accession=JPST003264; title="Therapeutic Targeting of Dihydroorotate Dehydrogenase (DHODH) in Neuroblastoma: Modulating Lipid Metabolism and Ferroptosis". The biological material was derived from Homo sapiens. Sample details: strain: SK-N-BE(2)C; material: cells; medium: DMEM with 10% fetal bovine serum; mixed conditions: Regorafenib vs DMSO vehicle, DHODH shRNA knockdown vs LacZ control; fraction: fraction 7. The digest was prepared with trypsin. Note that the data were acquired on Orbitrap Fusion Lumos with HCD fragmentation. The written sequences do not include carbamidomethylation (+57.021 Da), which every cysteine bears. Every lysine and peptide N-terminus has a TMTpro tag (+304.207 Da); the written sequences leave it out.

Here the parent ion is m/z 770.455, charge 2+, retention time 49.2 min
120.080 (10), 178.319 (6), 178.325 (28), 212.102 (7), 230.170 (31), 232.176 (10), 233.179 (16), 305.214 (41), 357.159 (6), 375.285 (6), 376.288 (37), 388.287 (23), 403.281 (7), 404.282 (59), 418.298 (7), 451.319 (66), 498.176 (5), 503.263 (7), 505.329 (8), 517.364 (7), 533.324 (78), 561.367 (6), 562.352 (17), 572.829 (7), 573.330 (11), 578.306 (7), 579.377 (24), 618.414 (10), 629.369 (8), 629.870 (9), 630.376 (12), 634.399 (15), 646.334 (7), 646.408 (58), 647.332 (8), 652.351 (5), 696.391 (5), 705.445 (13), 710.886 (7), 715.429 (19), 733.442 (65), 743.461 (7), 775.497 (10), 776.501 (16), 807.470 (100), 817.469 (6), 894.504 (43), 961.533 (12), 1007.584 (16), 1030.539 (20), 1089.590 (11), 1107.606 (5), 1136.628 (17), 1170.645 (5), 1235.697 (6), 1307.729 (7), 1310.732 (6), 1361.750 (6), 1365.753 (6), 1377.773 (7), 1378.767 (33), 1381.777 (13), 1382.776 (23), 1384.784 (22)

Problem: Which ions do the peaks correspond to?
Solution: 451.32 is y1 +K, 579.38 is y2 +Q, 807.47 is y4 +PM, 894.50 is y5 +S, 1007.58 is y6 +L, 1136.63 is y7 +E, 404.28 is b1 +V, 533.32 is b2 +E, 646.41 is b3 +L, 733.44 is b4 +S, 961.53 is b6 +PM, 1089.59 is b7 +Q, 561.37 is y2-18, 562.35 is y2-17, 715.43 is b4-18, 376.29 is a1, 505.33 is a2, 618.41 is a3, 705.45 is a4, 357.16 is int. PMQ, 305.21 is cleaved tag

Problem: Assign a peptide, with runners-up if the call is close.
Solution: VELSPMQK, probability 0.99

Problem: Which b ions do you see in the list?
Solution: b1, b2, b3, b4, b6 and b7.

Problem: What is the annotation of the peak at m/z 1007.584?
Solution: m/z 1007.584 corresponds to y6, i.e. the last 6 residues (LSPMQK), charge 1+.

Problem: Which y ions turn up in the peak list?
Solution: y1, y2, y4, y5, y6 and y7.

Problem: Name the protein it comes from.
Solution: Chromodomain-helicase-DNA-binding protein 3 (CHD3, Q12873), residues 986 to 993 (shared; other genes: 1).